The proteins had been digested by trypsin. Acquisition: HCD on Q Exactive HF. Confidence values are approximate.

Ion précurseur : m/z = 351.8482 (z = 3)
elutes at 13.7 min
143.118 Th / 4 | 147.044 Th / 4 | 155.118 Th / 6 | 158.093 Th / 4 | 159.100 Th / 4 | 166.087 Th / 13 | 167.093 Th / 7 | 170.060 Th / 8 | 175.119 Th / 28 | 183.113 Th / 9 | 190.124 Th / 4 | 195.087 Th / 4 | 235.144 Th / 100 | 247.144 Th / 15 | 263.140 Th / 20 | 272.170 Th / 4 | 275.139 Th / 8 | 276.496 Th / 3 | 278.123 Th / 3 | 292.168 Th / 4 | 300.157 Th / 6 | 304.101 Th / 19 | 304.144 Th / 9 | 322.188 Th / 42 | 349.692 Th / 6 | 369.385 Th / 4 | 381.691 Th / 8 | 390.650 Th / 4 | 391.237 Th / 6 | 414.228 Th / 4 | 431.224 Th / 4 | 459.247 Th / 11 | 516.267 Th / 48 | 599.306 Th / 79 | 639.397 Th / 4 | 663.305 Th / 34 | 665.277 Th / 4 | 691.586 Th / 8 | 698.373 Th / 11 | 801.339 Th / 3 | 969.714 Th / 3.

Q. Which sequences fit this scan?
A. KYVM(ox)GHFR
Probability correct: 0.99

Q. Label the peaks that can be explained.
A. 158.093 = y(1)-NH3, 175.119 = y(1), 275.139 = b(2)-NH3, 292.168 = b(2), 322.188 = y(2), 349.692 = y(6)-CH4SO++, 381.691 = y(6)++, 391.237 = b(3), 459.247 = y(3), 516.267 = y(4), 599.306 = y(5)-CH4SO, 663.305 = y(5), 698.373 = y(6)-CH4SO

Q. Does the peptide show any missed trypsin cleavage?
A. The number of missed sites is 1: after K1.

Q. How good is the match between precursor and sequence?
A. m/z calculated: 351.8481. Resulting error: +0.2 ppm.

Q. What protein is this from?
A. Pro-opiomelanocortin (POMC, P01190), residues 76 to 83 (shared; other genes: 1).

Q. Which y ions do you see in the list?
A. y1, y2, y3, y4, y5 and y6.